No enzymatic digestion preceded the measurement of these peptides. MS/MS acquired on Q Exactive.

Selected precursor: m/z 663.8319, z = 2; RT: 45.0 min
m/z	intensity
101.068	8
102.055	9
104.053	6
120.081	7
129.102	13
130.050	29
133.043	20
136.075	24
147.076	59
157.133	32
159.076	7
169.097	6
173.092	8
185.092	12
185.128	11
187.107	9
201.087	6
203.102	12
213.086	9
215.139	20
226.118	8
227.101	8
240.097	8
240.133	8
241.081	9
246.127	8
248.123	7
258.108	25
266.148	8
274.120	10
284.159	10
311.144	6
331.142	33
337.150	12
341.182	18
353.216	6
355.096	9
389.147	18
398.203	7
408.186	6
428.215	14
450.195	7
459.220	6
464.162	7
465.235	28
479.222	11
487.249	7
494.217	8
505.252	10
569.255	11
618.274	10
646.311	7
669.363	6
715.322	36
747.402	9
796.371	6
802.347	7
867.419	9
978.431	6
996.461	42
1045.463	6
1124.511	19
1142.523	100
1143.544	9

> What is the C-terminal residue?
Q (glutamine).

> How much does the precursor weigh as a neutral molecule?
1325.649 Da, from (m/z − 1.00728) × 2.

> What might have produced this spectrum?
ALPDKSPPSSAEQ
Confidence: high, 99%
Next best: n/a

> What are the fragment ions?
y11+ = 1142.523, y1+ = 147.076, y7+ = 715.322, a2+ = 157.133, y1-NH3+ = 130.050, y2-H2O+ = 258.108, y11-H2O+ = 1124.511, int. PDK = 341.182, int. PDKS = 428.215, int. PPSSAE = 569.255, b2+ = 185.128, y6+ = 618.274, imm(E) = 102.055, y8+ = 802.347, y10+ = 1045.463

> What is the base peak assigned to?
The peak at m/z 1142.523 comes from y11+, that is, the last 11 residues (PDKSPPSSAEQ), charge 1+.

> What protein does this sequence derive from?
Ladinin-1 (Lad1, P57016), residues 323 to 335.

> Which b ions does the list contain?
b2.